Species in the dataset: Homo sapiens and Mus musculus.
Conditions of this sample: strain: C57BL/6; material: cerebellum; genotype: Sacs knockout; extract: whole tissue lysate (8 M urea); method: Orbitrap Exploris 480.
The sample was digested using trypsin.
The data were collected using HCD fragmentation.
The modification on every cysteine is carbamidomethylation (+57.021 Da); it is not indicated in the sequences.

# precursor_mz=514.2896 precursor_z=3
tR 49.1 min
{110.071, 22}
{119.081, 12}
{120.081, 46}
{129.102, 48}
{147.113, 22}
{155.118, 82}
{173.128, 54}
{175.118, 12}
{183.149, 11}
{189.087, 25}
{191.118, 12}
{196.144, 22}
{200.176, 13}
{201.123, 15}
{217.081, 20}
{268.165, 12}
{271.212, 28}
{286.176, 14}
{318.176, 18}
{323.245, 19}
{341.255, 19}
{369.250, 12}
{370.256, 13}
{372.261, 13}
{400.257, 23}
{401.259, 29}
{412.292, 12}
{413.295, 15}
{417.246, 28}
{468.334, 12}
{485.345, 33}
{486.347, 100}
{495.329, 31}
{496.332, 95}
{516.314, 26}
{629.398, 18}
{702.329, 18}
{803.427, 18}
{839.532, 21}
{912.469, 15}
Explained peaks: {"129.102": "y1-18", "147.113": "y1", "189.087": "a2", "217.081": "b2", "318.176": "y3", "369.250": "int(LVVG)", "417.246": "y4", "516.314": "y5", "629.398": "y6", "702.329": "b6", "839.532": "y8", "912.469": "b8"}
Best hit: SEEDKIPLLVVGNK
P(correct): 99%
Share of listed intensity explained: 26%
Backbone bonds with an ion: 7 of 13
Protein: Ras-related protein Ral-B (Ralb, Q9JIW9)
Location: 116-129
Observed mass: 1539.847 Da